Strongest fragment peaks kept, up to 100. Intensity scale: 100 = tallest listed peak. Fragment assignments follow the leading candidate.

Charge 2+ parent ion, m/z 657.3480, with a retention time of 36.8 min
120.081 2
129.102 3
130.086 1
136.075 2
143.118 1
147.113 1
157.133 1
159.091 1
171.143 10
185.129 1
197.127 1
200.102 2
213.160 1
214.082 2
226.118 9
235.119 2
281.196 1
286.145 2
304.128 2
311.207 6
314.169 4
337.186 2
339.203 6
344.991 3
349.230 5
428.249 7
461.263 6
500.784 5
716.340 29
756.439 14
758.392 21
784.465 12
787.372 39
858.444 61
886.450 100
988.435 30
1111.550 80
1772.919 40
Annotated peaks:
428.25	y5
716.34	b6
787.37	b7
886.45	b8
1111.55	b11
185.13	y2-H2O
858.44	a8
197.13	internal VP
226.12	internal PAG
314.17	internal AEI
339.20	internal AVPA
Suggested sequence: MRAEIDAVPAGIA
ID confidence: 90%
Other candidates: none in contention
PTMs: none; Elemental formula: C56H96N16O18S; Error: +0.4 ppm; Explained intensity: 65%; Backbone bonds with an ion: 4 of 12; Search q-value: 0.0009; Source protein: Clp ATPase C-terminal domain-containing protein (CHLRE_02g143307v5, A0A2K3E4J3); Protein positions: 42-54; Order not fixed by the main ion series: M1-D6, P9-G11, I12-A13

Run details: The sample material stems from Chlamydomonas reinhardtii. Experimental condition: material: cells, membrane-enriched pellet; treatment: control (UV-B blocked); time: 16 h; medium: High Salt Medium. The peptides come from proteins digested with trypsin. Instrument for these spectra: Q Exactive HF.